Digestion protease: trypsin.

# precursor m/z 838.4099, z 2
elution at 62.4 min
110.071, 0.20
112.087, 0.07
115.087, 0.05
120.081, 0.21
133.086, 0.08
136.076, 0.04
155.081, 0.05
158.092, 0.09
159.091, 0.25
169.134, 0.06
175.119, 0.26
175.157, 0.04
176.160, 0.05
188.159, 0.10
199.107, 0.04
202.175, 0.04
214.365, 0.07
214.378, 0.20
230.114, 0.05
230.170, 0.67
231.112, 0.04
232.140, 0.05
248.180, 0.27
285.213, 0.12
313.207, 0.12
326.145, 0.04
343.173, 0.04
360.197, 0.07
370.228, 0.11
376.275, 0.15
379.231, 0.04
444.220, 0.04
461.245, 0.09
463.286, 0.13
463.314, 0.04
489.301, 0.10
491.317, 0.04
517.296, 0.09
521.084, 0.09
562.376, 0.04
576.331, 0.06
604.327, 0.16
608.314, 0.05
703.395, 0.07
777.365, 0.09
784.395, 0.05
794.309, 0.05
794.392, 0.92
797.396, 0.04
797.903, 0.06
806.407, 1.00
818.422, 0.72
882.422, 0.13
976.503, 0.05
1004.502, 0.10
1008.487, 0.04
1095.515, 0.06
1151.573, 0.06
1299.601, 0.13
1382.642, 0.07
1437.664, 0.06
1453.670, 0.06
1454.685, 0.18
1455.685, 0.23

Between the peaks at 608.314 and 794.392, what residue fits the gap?
Observed difference: 186.078. Matching residue: tryptophan (W). Residue mass: 186.079.

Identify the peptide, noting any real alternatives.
{"[TMT6plex]-M[Oxidation]GFSVDWFTQGR": "firm"}

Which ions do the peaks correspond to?
806.407: parent-64(2+); 794.392: y6; 818.422: b6-64; 230.170: whole tag; 175.119: y1; 159.091: imm. W; 120.081: imm. F; 604.327: b4-64; 1299.601: y11; 882.422: b6; 370.228: b2-64; 1004.502: b7-64; 461.245: y4; 517.296: b3-64; 158.092: y1-17; 777.365: y6-17; 703.395: b5-64; 112.087: imm. R-17; 360.197: y3; 1151.573: b8-64; 1095.515: y9; 232.140: y2; 608.314: y5; 1008.487: y8; 444.220: y4-17; 343.173: y3-17

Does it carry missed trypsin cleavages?
It has none.

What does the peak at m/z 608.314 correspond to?
That peak, m/z 608.314, is y5: the last 5 residues (FTQGR), charge 1+.

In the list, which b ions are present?
b6.

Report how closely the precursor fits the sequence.
The calculated m/z equals 838.4086; accordingly, the error equals +1.5 ppm.